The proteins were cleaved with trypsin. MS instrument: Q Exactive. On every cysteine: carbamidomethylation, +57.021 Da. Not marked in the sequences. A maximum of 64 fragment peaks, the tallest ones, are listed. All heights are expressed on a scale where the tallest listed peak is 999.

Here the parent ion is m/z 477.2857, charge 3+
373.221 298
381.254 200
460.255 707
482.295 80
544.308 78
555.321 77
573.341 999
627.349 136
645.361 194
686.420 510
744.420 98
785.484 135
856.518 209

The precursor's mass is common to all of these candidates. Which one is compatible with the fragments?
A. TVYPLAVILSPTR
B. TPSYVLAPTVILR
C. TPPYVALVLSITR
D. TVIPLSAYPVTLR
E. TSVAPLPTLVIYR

A

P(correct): 99%
Peak identities: 373.221 is y3, 460.255 is y4, 555.321 is y5-H2O, 573.341 is y5, 627.349 is b6-H2O, 645.361 is b6, 686.420 is y6, 744.420 is b7, 785.484 is y7, 856.518 is y8